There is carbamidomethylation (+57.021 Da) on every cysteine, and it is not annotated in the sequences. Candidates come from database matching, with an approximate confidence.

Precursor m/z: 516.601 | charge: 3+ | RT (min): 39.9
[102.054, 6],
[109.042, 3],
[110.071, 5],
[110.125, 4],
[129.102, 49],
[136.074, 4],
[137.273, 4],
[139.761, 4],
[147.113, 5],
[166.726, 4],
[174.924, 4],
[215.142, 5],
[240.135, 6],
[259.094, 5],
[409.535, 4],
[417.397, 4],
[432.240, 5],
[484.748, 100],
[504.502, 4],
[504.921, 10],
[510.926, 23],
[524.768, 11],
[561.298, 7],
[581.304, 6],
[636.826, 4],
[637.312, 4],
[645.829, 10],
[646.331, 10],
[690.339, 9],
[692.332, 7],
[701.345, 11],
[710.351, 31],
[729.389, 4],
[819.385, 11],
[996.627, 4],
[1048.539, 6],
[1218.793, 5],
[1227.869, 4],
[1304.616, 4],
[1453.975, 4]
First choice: KEEITKEEEREK
Probability: 0.99
Mods: none
Calculated monoisotopic mass: 1546.7839 Da
From protein: RNA-binding protein 26 (RBM26, Q5T8P6)
Protein's organism: Homo sapiens
Stretches of unproven order: T5-K6, E9-R10
Labelled peaks:
[102.054, 6] <Imm-E>,
[109.042, 3] <?>,
[110.071, 5] <?>,
[110.125, 4] <?>,
[129.102, 49] <y1-H2O>,
[136.074, 4] <?>,
[137.273, 4] <?>,
[139.761, 4] <?>,
[147.113, 5] <y1>,
[166.726, 4] <?>,
[174.924, 4] <?>,
[215.142, 5] <?>,
[240.135, 6] <b2-H2O>,
[259.094, 5] <?>,
[409.535, 4] <?>,
[417.397, 4] <?>,
[432.240, 5] <?>,
[484.748, 100] <?>,
[504.502, 4] <?>,
[504.921, 10] <?>,
[510.926, 23] <p-NH3(3+)>,
[524.768, 11] <y8(2+)>,
[561.298, 7] <y4>,
[581.304, 6] <y9(2+)>,
[636.826, 4] <b10(2+)>,
[637.312, 4] <y10-NH3(2+)>,
[645.829, 10] <y10(2+)>,
[646.331, 10] <y10(2+) iso1>,
[690.339, 9] <y5>,
[692.332, 7] <b11-H2O(2+)>,
[701.345, 11] <b11(2+)>,
[710.351, 31] <y11(2+)>,
[729.389, 4] <?>,
[819.385, 11] <y6>,
[996.627, 4] <?>,
[1048.539, 6] <y8>,
[1218.793, 5] <?>,
[1227.869, 4] <?>,
[1304.616, 4] <?>,
[1453.975, 4] <?>

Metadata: The sample was prepared from Homo sapiens. The protein sample was treated with trypsin for digestion. Fragmented by HCD.